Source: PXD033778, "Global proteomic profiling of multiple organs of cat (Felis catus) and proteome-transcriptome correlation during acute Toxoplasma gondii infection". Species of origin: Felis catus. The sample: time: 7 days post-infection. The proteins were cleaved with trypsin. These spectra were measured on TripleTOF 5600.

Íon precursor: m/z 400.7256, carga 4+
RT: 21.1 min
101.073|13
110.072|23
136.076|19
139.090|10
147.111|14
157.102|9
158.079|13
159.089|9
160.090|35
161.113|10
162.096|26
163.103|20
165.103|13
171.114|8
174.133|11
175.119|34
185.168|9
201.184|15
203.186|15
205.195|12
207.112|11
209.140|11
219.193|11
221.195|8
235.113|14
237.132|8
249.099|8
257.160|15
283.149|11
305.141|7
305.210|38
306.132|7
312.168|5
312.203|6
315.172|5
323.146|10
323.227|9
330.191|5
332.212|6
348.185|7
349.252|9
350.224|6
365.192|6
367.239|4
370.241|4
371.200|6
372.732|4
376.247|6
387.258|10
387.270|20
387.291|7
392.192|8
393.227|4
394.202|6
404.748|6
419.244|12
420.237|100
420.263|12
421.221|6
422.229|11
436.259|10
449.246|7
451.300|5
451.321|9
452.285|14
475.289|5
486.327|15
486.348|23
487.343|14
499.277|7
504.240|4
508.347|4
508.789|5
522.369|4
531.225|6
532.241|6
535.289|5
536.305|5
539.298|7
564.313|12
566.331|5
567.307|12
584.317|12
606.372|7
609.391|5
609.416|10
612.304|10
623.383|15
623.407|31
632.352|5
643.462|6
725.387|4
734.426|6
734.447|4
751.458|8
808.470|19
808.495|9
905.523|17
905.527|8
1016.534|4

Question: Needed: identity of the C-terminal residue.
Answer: Arginine, i.e. R.

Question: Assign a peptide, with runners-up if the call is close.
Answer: (itraq8)-DFQPGQHVIVR (very high, 99%)

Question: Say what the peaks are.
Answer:
| m/z | ion |
|---|---|
| 420.237 | b1 |
| 175.119 | y1 |
| 623.407 | y5 |
| 110.072 | imm H |
| 486.348 | y4 |
| 387.270 | y3 |
| 808.470 | y7 |
| 257.160 | y2-NH3 |
| 567.307 | b2 |
| 323.146 | internal-GQH |
| 905.527 | y8 |
| 751.458 | y6 |
| 606.372 | y5-NH3 |
| 312.203 | y5++ |
| 404.748 | y7++ |
| 365.192 | internal-QHV |
| 734.426 | y6-NH3 |
| 632.352 | internal-PGQHVI |
| 508.789 | y9-NH3++ |
| 370.241 | y3-NH3 |

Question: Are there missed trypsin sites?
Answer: No, none.

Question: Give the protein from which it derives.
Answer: Vesicle-fusing ATPase (NSF, A0ABI7Y1H0), residues 130 to 140.